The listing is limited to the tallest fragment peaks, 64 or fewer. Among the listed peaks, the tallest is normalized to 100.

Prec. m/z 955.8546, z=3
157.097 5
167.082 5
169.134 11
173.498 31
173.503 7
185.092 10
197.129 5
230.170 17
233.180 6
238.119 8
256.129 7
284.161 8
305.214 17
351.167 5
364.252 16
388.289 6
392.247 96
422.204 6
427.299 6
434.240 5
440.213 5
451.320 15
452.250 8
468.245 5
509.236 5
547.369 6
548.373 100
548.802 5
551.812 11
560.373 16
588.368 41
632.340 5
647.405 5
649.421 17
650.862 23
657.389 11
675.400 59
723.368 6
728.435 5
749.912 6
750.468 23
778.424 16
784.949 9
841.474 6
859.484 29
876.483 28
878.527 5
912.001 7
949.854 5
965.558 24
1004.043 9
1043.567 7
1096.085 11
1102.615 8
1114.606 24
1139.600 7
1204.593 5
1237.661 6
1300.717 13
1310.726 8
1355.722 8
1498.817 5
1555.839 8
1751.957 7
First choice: (+304.21)-SPVSPSPSAPVGPTPTHSQTTPK(+304.21), probability 0.99
Modified residues: a TMTpro tag on the N-terminus and a TMTpro tag on K23
Monoisotopic mass: 2864.5529 Da
Share of listed intensity explained: 84%
Backbone bonds with an ion: 16 of 22
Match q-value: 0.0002
Residues whose order the peaks leave open: P2-V3, P5-S6, P7-S8, P10-V11, P13-T14, P15-T16
What each peak is:
157.097 5 int(VG)
167.082 5 int(SP-18)
169.134 11 int(PV-28)
173.498 31 unknown
173.503 7 unknown
185.092 10 int(SP)
197.129 5 int(PV)
230.170 17 unknown
233.180 6 unknown
238.119 8 int(PSA-18)
256.129 7 int(PSA)
284.161 8 int(PVS)
305.214 17 cleaved tag
351.167 5 unknown
364.252 16 a(1)
388.289 6 unknown
392.247 96 b(1)
422.204 6 unknown
427.299 6 unknown
434.240 5 unknown
440.213 5 int(PSPSA)
451.320 15 y(1)
452.250 8 int(PSAPV)
468.245 5 int(PVSPS)
509.236 5 unknown
547.369 6 unknown
548.373 100 y(2)
548.802 5 unknown
551.812 11 y(7)^2
560.373 16 a(3)
588.368 41 b(3)
632.340 5 unknown
647.405 5 a(4)
649.421 17 y(3)
650.862 23 y(9)^2
657.389 11 b(4)-18
675.400 59 b(4)
723.368 6 unknown
728.435 5 unknown
749.912 6 y(11)^2
750.468 23 y(4)
778.424 16 y(12)^2
784.949 9 unknown
841.474 6 b(6)-18
859.484 29 b(6)
876.483 28 y(14)^2
878.527 5 y(5)
912.001 7 y(15)^2
949.854 5 parent-18^3
965.558 24 y(6)
1004.043 9 y(17)^2
1043.567 7 b(8)
1096.085 11 y(19)^2
1102.615 8 y(7)
1114.606 24 b(9)
1139.600 7 y(20)^2
1204.593 5 unknown
1237.661 6 y(22)^2
1300.717 13 y(9)
1310.726 8 b(11)
1355.722 8 unknown
1498.817 5 y(11)
1555.839 8 y(12)
1751.957 7 y(14)

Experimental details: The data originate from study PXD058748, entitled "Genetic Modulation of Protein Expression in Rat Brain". Derived from Rattus norvegicus. Sample conditions: material: whole brain. Proteins were subjected to digestion with trypsin. MS2 spectra: HCD, acquired on Orbitrap Fusion.